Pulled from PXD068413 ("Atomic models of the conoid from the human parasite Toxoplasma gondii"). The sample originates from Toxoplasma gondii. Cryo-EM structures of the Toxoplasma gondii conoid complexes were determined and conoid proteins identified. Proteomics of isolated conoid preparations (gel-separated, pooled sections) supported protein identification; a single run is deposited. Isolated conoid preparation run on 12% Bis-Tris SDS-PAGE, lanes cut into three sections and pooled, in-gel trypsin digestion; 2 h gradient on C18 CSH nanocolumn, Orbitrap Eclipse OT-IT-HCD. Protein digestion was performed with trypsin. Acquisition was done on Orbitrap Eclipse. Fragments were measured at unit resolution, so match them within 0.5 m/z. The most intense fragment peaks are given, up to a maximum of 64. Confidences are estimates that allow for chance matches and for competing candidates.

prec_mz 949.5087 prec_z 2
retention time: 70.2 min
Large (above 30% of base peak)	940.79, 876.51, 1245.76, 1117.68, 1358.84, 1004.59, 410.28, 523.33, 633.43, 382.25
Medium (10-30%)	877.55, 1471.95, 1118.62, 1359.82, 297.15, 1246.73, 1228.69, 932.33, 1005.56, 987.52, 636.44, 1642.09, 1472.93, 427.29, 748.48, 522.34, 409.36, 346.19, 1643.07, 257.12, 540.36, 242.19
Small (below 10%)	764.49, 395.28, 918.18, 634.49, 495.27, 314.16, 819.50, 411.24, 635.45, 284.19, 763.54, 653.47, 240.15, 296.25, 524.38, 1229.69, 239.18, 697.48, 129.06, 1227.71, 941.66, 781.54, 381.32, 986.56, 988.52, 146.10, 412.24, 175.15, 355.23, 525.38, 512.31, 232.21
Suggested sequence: QQGLLLQLQGADSTVNGR
Match confidence: 99%
Lower-ranked matches: none
Formula: C79H136N26O28; Theoretical neutral mass: 1897.0017 Da; Protein's organism: Toxoplasma gondii
Fragment annotation: 175.15 (y1), 232.21 (y2), 239.18 (b2-H2O), 240.15 (b2-NH3), 257.12 (b2), 296.25 (b3-H2O), 297.15 (b3-NH3), 314.16 (b3), 346.19 (y3), 409.36 (b4-H2O), 410.28 (b4-NH3), 411.24 (b4-NH3 isotope), 427.29 (b4), 512.31 (a5), 522.34 (b5-H2O), 523.33 (b5-NH3), 524.38 (b5-NH3 isotope), 540.36 (b5), 633.43 (y6), 634.49 (y6 isotope), 636.44 (b6-NH3), 653.47 (b6), 748.48 (y7), 763.54 (b7-H2O), 764.49 (b7-NH3), 781.54 (b7), 819.50 (y8), 876.51 (y9), 940.79 (parent-H2O++), 986.56 (y10-H2O), 987.52 (y10-NH3), 988.52 (y10-NH3 isotope), 1004.59 (y10), 1005.56 (y10 isotope), 1117.68 (y11), 1118.62 (y11 isotope), 1227.71 (y12-H2O), 1228.69 (y12-NH3), 1229.69 (y12-NH3 isotope), 1245.76 (y12), 1246.73 (y12 isotope), 1358.84 (y13), 1359.82 (y13 isotope), 1471.95 (y14), 1472.93 (y14 isotope), 1642.09 (y16), 1643.07 (y16 isotope)